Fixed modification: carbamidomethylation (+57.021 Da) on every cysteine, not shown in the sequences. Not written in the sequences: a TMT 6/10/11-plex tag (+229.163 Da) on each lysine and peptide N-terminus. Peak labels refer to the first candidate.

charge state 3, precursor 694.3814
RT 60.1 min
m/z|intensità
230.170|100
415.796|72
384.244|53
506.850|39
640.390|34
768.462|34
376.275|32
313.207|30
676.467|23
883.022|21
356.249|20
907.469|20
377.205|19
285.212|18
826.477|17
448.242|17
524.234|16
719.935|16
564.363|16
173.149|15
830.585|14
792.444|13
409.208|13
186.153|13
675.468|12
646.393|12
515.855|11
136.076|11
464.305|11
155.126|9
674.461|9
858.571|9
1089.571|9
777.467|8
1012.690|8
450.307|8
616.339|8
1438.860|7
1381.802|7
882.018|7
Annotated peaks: {"y1": 376.28, "y3": 830.59, "y3++": 415.80, "b1": 377.21, "b2": 448.24, "y4-H3PO4++": 450.31, "y5-H3PO4": 1012.69, "y5-H3PO4++": 506.85, "y6-H3PO4++": 564.36, "y9-H3PO4": 1438.86, "y9-H3PO4++": 719.94, "y10-H3PO4++": 768.46, "b2-CH4SO": 384.24, "b6-CH4SO": 792.44, "b7-CH4SO": 907.47, "int PPVD": 409.21, "int PPVDD": 524.23, "intact tag": 230.17}
Best candidate: M[Oxidation]APPVDDLS[Phospho]PKK
Conf.: 99%
Modifications: oxidation on M1 and phosphorylation on S9; Elemental formula: C81[13C]12H157N17[15N]3O28PS; Calculated monoisotopic mass: 2080.1248 Da; Explained intensity: 61%; Bonds covered: 4 of 11; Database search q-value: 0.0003; Protein match: PHD finger protein 3 (PHF3, Q92576); Protein positions: 1125-1136; Protein's organism: Homo sapiens; Measured neutral mass: 2080.122 Da; Order not fixed by the main ion series: P3-S9, P10-K11

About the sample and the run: The sample is from Homo sapiens. Conditions of this sample: strain: HuCCT1; material: biliary tract cancer cells; extract: IMAC phosphopeptide enrichment. Cleavage enzyme: trypsin. Instrument used: Q Exactive.